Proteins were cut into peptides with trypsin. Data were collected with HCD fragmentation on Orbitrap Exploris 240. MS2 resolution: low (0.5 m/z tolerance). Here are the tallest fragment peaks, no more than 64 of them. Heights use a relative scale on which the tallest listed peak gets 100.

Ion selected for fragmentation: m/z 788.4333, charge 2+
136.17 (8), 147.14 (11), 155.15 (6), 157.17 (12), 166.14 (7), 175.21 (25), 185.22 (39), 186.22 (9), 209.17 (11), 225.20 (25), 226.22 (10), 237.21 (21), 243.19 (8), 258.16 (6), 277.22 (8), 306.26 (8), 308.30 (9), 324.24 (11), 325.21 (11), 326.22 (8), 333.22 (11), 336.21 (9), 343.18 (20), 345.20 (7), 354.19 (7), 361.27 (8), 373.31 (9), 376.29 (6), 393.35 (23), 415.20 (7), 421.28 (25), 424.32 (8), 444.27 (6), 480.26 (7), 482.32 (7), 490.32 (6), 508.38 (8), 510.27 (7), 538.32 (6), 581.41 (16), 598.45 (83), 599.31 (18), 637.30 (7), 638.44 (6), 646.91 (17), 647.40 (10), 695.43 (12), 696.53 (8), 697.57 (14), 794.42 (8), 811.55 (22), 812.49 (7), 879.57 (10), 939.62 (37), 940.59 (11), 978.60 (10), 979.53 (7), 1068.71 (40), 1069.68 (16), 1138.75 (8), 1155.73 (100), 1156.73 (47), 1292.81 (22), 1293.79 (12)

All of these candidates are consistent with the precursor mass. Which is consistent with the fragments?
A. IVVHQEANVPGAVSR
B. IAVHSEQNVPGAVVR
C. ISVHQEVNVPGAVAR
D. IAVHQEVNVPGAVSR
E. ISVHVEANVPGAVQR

The peptide is IAVHSEQNVPGAVVR (B).

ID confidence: 0.99
Fragment annotation: {"y1-H2O or a2": 157.17, "y1": 175.21, "b2": 185.22, "y3": 373.31, "a4": 393.35, "b4": 421.28, "y4": 444.27, "a5": 480.26, "b5-H2O": 490.32, "b5": 508.38, "b10(2+)": 538.32, "y6-NH3": 581.41, "y6": 598.45, "y6 iso1": 599.31, "b6": 637.30, "y12(2+)": 646.91, "y7": 697.57, "y8": 811.55, "y8 iso1": 812.49, "b8": 879.57, "y9": 939.62, "y9 iso1": 940.59, "b9": 978.60, "b9 iso1": 979.53, "y10": 1068.71, "y10 iso1": 1069.68, "y11-NH3": 1138.75, "y11": 1155.73, "y11 iso1": 1156.73, "y12": 1292.81, "y12 iso1": 1293.79}